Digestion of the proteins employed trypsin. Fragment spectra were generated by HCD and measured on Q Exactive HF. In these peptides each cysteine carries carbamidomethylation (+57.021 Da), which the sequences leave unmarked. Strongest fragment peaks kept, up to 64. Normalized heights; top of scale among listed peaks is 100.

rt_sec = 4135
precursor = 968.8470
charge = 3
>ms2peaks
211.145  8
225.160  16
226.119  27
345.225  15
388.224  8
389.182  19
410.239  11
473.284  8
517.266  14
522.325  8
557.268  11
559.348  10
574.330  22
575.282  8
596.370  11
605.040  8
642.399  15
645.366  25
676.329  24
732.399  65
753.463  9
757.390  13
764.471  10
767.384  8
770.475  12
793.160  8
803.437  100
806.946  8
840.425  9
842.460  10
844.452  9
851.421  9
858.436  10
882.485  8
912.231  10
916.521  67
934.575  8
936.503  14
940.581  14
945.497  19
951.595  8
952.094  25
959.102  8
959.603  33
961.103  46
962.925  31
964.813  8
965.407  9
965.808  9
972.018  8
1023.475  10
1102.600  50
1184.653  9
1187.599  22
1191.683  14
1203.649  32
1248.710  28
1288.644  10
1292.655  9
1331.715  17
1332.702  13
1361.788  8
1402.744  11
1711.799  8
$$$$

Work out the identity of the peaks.
345.225: y3, 473.284: y4, 574.330: y5, 645.366: y6, 732.399: y7, 803.437: y8, 916.521: y9, 1102.600: y10, 1203.649: y11, 1331.715: y12, 1402.744: y13, 806.946: y15^2+, 844.452: b8, 945.497: b9, 1292.655: b12, 211.145: internal PL, 226.119: internal PQ, 389.182: internal PQY, 410.239: internal PLAQ, 575.282: internal PQYSV, 676.329: internal PQYSVT

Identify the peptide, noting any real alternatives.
{"GIVPQYSVTPYSPLAQTWLASATQGLR": "almost certain"}

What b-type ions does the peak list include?
b8, b9 and b12.

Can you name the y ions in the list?
y3, y4, y5, y6, y7, y8, y9, y10, y11, y12, y13 and y15.

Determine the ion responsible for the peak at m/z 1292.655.
The signal at m/z 1292.655 is annotated b12: the first 12 residues (GIVPQYSVTPYS), charge 1+.

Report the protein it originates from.
Slr0060 protein (slr0060, Q55151), residues 99 to 125.